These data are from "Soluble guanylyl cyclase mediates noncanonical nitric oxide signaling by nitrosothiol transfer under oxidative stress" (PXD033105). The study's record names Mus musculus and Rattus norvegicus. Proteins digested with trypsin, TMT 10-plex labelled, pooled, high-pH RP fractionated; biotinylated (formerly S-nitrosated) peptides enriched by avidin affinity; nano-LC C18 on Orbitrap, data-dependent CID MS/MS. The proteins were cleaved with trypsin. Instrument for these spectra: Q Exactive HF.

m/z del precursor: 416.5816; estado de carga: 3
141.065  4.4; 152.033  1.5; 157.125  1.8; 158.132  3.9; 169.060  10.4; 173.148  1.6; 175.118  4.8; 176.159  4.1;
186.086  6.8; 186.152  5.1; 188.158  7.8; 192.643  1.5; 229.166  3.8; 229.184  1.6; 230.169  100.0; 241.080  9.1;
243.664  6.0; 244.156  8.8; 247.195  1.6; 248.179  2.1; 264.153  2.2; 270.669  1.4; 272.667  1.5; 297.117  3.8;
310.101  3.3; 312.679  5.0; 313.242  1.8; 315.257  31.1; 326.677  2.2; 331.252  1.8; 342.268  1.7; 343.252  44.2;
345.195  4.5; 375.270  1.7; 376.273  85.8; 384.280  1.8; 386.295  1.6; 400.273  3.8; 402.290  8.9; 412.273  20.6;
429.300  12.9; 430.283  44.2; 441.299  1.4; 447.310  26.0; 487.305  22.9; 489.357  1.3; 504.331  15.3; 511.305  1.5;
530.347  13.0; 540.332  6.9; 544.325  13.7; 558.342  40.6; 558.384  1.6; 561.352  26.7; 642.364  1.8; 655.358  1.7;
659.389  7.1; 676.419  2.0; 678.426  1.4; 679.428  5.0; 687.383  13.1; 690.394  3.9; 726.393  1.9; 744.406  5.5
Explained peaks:
m/z 186.086: internal GQ
m/z 230.169: cleaved tag
m/z 244.156: y2-NH3++
m/z 272.667: y3-NH3++
m/z 315.257: a1
m/z 343.252: b1
m/z 376.273: y1
m/z 402.290: a2
m/z 412.273: b2-H2O
m/z 430.283: b2
m/z 487.305: y2-NH3
m/z 504.331: y2
m/z 530.347: a3
m/z 540.332: b3-H2O
m/z 544.325: y3-NH3
m/z 558.342: b3
m/z 561.352: y3
m/z 659.389: a4
m/z 687.383: b4
m/z 690.394: y4
m/z 726.393: b5-H2O
m/z 744.406: b5
Likeliest peptide: [TMT6plex]-ISQEGQK[TMT6plex]
Estimated confidence: 99%
Molecular formula: C48[13C]8H96N12[15N]2O17 | Bonds covered: 6 of 6 | Stretches of unproven order: none